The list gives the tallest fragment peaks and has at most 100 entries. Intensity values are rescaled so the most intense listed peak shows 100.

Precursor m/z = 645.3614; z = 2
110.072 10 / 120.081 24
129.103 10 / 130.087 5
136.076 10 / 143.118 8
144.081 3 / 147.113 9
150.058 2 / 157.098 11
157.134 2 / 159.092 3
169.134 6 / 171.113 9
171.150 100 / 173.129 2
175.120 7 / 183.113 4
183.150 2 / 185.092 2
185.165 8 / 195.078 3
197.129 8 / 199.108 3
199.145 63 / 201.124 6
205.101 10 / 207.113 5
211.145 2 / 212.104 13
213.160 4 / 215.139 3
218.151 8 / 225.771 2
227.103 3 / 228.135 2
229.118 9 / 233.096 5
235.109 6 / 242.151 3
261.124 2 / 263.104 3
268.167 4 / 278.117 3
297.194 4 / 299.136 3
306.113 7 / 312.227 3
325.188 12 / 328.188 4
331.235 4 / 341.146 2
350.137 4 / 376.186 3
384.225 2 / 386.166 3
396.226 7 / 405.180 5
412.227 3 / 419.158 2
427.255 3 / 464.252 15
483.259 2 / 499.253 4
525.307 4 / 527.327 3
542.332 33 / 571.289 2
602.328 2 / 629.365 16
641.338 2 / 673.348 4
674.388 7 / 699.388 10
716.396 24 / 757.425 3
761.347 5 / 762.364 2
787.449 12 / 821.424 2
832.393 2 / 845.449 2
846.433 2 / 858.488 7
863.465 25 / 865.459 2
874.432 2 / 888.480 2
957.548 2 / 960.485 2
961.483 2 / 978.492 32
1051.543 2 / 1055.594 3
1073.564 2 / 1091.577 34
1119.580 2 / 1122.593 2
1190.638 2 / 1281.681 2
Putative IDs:
1. VVLDFSSPNIAK (firm, 99%)
Modified residues: none | Calculated monoisotopic mass: 1288.7027 Da | Error: +4.3 ppm | Backbone bonds with an ion: 11 of 11 | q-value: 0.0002
Fragment assignments: y1 +K 147.11, y2 +A 218.15, y3 +I 331.24, y5 +PN 542.33, y6 +S 629.37, y7 +S 716.40, y8 +F 863.47, y9 +D 978.49, y10 +L 1091.58, y11 +V 1190.64, b2 +VV 199.15, b3 +L 312.23, b4 +D 427.26, b8 845.45, y1-H2O 129.10, y1-NH3 130.09, y2-NH3 201.12, y5-NH3 525.31, y8-NH3 846.43, y9-H2O 960.49, y10-H2O 1073.56, a2 171.15, internal-SP-CO 157.10, internal-SP 185.09, internal-VL-CO 185.17, internal-FS-CO 207.11, internal-PN 212.10, internal-VL 213.16, internal-NI 228.14, internal-LD 229.12, internal-FS 235.11, internal-DF 263.10, internal-SPN 299.14, internal-PNI 325.19, internal-VLD 328.19, internal-DFS 350.14, internal-LDF 376.19, internal-SSPN 386.17, internal-PNIA 396.23, imm. F 120.08, y9-H2O iso1 961.48

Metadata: The sample material stems from Triticum aestivum. GFP-tagged wheat proteins TaRACK1B, TaSGT1 and TaHSP90 were transiently expressed in wheat protoplasts and immunoprecipitated to identify their co-purifying interacting proteins by LC-MS/MS. Each run holds the pull-down of one bait protein. The sample: material: protoplasts; genotype: transient expression of TaSGT1-GFP; treatment: bait TaSGT1-GFP; time: 16 h after transfection; extract: immunoprecipitation eluate. The peptides result from digestion with trypsin. Fragmentation method: HCD.